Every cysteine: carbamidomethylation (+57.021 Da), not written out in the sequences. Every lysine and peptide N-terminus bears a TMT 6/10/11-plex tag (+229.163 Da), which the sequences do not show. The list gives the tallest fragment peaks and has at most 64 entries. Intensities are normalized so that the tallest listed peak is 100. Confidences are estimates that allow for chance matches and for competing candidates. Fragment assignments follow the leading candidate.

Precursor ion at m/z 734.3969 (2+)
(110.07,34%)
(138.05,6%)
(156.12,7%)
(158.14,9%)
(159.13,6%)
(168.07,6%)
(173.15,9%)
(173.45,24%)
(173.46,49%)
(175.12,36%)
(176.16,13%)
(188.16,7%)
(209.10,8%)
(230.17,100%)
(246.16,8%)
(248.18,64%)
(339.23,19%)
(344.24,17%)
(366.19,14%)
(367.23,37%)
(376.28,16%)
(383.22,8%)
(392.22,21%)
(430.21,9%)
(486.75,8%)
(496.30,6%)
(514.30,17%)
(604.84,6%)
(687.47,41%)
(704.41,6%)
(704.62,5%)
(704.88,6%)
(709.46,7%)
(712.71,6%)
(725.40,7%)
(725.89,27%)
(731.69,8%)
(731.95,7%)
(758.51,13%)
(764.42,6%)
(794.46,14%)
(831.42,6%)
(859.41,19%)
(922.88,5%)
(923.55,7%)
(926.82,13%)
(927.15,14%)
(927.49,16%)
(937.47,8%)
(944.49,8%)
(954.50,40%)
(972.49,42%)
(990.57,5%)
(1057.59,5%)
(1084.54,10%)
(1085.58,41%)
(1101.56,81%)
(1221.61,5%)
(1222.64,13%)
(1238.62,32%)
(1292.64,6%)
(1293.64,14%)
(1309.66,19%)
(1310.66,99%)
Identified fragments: y1 (175.12), y2 (246.16), y3 (383.22), y4 (496.30), y8 (794.46), y9 (954.50), y10 (1101.56), b1 (367.23), b2 (514.30), b6 (859.41), b6 2+ (430.21), b7 (972.49), b7 2+ (486.75), b8 (1085.58), b9 (1222.64), y3-NH3 (366.19), y9-NH3 (937.47), y10-NH3 (1084.54), a1 (339.23), a6 (831.42), prec-H2O 2+ (725.40), prec-NH3 2+ (725.89), int HA (209.10), H immonium (110.07), tag ion (230.17)
Sequence: HFCGGALIHAR
Confidence: firm, 99%
Modified residues: only the fixed ones
Chemical formula: C62[13C]4H103N20[15N]O15S
Share of listed intensity explained: 50%
Bond coverage: 8 of 10
From protein: Azurocidin (AZU1, P20160)
Location: 50-60
Taxon: Homo sapiens
Precursor neutral mass: 1466.779 Da
Stretches of unproven order: G4-A6

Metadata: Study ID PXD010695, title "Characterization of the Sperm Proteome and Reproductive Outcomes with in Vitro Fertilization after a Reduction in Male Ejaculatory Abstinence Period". The sample material stems from Homo sapiens. Sample conditions: material: sperm from semen; clinical group: normal. Digestion was done with trypsin. Which instrument and fragmentation? Orbitrap Fusion and HCD.